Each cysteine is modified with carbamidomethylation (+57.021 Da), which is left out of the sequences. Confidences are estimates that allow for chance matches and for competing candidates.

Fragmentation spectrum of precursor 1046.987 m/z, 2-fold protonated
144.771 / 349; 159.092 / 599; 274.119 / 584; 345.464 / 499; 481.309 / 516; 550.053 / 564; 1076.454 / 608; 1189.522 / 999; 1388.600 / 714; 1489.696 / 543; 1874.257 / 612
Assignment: SKQTEEDEELAQLQSWAT, probability 60%
Measured neutral mass: 2091.959 Da
Peak assignments:
immonium W	159.092
internal-SW	274.119
b9	1076.454
b10	1189.522
b12	1388.600

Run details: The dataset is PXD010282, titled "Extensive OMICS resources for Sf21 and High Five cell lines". The study's record names Spodoptera frugiperda and Trichoplusia ni. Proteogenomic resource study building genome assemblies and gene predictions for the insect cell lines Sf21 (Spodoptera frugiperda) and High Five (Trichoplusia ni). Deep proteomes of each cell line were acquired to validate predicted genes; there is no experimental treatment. The sample: strain: High Five; material: cells; extract: tryptic peptides, high pH reversed-phase prefractionated; method: MaxQuant Andromeda peak list, HCD FTMS. Digest: trypsin. These are deconvoluted peaks, so an ion of higher charge, the precursor included, can appear at its 1+ m/z.